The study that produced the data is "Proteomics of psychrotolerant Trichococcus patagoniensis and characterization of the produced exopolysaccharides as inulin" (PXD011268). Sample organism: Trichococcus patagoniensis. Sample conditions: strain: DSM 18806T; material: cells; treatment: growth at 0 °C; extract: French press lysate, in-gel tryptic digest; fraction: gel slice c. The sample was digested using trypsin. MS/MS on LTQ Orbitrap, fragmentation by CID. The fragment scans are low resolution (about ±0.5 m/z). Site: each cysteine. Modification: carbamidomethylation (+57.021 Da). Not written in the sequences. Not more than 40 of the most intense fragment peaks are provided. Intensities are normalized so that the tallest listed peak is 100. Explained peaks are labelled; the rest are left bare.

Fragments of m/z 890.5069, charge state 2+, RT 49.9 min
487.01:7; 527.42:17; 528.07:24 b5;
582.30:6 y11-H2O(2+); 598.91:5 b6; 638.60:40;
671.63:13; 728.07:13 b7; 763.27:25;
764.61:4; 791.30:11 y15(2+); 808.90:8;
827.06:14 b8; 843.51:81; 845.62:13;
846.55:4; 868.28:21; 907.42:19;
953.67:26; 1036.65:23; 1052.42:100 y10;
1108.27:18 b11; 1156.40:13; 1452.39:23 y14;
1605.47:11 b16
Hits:
1) VVEAEAEVPLALAEALR (0.90)
Monoisotopic mass: 1778.9778 Da
Residues whose order the peaks leave open: A4-E5, P9-A11, L12-L16